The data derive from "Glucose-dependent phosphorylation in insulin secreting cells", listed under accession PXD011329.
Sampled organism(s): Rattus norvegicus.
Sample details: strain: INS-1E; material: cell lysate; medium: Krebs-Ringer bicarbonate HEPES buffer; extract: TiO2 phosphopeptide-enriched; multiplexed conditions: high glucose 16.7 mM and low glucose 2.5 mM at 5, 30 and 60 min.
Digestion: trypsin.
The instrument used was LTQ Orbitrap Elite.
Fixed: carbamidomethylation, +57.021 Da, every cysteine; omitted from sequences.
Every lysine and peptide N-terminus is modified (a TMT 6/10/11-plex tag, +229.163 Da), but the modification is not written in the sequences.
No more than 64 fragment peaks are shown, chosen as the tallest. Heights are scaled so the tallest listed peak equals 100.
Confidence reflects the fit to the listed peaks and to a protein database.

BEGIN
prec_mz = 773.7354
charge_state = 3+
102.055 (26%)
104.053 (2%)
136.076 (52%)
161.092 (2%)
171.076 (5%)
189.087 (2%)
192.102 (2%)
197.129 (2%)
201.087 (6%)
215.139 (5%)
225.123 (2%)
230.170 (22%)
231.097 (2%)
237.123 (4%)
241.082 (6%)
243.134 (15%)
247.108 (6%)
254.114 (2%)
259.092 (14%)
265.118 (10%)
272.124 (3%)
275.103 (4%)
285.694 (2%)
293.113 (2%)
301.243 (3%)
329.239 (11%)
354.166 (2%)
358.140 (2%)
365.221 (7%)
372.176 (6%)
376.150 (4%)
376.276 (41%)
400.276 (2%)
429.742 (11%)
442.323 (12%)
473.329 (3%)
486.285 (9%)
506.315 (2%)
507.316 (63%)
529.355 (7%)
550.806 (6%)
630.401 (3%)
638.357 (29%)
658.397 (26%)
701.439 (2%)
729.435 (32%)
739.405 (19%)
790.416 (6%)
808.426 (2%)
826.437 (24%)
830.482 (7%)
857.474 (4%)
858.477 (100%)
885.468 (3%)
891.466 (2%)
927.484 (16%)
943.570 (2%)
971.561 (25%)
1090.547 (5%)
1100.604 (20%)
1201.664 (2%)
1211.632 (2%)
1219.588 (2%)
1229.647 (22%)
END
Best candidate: VISEAELEEYTSTMMK (prob. 99%)
Mods: only the fixed ones
Formula: C95[13C]8H169N19[15N]2O34S2
Error: +2.3 ppm
Backbone bonds with an ion: 15 of 15
Protein's organism: Rattus norvegicus
Observed mass: 2318.184 Da
Order taken from the database: none
Fragment annotation:
858.477 → b6
507.316 → y2
136.076 → imm Y
376.276 → y1
729.435 → b5
638.357 → y3
658.397 → b4
102.055 → imm E
971.561 → b7
826.437 → y5
1229.647 → b9
230.170 → cleaved tag
1100.604 → b8
739.405 → y4
927.484 → y6
243.134 → EL internal
259.092 → EE internal
442.323 → b2
329.239 → b1
265.118 → YT internal
830.482 → a6
529.355 → b3
372.176 → ELE internal
241.082 → EE-H2O internal
201.087 → EA internal
247.108 → YT-H2O internal
215.139 → EL-CO internal
1090.547 → y7
171.076 → TS-H2O internal
237.123 → YT-CO internal
275.103 → EY-H2O internal
301.243 → a1
630.401 → a4
1219.588 → y8
104.053 → imm M
354.166 → ELE-H2O internal
231.097 → EE-CO internal
293.113 → EY internal
701.439 → a5
189.087 → TS internal
808.426 → y5-H2O
225.123 → EL-H2O internal
1211.632 → b9-H2O
161.092 → TS-CO internal
943.570 → a7